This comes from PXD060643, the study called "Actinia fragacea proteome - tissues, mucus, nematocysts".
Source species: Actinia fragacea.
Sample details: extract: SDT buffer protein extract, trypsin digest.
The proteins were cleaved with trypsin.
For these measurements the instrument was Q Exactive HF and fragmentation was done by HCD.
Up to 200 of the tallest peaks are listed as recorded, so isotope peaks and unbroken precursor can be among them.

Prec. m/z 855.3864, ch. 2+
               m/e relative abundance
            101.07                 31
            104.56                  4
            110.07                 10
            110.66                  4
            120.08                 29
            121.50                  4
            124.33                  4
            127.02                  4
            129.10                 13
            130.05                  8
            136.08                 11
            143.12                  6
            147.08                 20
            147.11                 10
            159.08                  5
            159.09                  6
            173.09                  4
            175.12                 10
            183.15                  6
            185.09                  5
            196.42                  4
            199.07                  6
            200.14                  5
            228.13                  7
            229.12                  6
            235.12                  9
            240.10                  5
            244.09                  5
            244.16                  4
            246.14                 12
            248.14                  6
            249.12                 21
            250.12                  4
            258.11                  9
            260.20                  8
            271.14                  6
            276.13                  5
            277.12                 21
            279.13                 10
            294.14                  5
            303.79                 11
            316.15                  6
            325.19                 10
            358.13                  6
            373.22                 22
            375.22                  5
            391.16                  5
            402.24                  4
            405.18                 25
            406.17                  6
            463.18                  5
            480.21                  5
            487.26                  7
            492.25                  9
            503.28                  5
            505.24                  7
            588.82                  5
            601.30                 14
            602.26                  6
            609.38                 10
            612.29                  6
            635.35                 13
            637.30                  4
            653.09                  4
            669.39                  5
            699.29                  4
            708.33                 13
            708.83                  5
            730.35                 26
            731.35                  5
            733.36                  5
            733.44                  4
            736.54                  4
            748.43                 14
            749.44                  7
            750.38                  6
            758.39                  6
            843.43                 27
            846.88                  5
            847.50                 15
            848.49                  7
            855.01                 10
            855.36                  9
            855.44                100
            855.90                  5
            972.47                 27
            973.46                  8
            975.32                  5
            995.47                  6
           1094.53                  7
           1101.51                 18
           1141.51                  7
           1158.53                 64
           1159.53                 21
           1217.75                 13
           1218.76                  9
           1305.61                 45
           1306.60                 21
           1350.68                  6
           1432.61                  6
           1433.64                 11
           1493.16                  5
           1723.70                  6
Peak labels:
y1 +R 175.12
y3 +PT 373.22
y4 +N 487.26
y5 +N 601.30
y6 +E 730.35
y7 +L 843.43
y8 +E 972.47
y9 +E 1101.51
y10 +G 1158.53
y11 +F 1305.61
y12 +Q 1433.64
b2 +FE 277.12
b3 +Q 405.18
y10-NH3 1141.51
y12-H2O²⁺ 708.33
a2 249.12
precursor-NH3²⁺ 846.88
int EQ-H2O 240.10
int EN 244.09
int QF-CO 248.14
int EQ 258.11
int QF 276.13
int ENN 358.13
int FGEE 463.18
imm(Q) 101.07
imm(F) 120.08
a2 isotope 250.12
y12-H2O²⁺ isotope 708.83
y6 isotope 731.35
y10 isotope 1159.53
y11 isotope 1306.60
Peptide: FEQFGEELENNPTR
Conf.: 99%
Lower-ranked matches: n/a
Modified residues: none
Calculated monoisotopic mass: 1708.7693 Da
Mass error: -6.4 ppm
Backbone bonds with an ion: 11 of 13
Protein match: Uncharacterized protein LOC116294664 isoform X1 (LOC116294664, A0A6P8HZX9)
Observed mass: 1708.758 Da
Residues whose order the peaks leave open: F1-E2, P12-T13